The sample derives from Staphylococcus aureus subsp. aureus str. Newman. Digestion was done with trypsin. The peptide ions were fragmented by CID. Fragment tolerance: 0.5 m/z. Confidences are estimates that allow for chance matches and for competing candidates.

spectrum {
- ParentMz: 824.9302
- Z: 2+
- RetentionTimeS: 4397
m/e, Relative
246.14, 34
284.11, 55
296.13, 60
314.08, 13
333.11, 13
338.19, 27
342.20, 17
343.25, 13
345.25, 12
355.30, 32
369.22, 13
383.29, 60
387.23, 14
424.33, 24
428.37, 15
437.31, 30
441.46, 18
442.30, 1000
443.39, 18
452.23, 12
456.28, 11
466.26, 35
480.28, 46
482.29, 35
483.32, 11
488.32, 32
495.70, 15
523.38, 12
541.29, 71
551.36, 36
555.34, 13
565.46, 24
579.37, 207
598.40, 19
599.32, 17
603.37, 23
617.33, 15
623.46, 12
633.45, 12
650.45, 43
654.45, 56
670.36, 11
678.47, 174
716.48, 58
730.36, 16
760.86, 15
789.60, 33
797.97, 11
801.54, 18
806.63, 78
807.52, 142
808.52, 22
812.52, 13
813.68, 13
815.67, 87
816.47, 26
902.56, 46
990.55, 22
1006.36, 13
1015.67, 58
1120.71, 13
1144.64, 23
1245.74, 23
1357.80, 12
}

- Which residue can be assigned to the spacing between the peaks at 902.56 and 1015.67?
  The gap is 113.11, which matches leucine or isoleucine (L/I), residue mass 113.08.

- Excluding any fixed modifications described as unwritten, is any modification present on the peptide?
  No modifications to list.

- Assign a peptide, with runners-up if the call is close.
  QFQTELADIDNVKK - 0.99

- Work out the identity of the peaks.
  y_12-H2O 2+ = 678.47, p-H2O 2+ = 815.67, y_9 = 1015.67, y_6 = 716.48, y_8 = 902.56, y_5 = 603.37, y_11 = 1245.74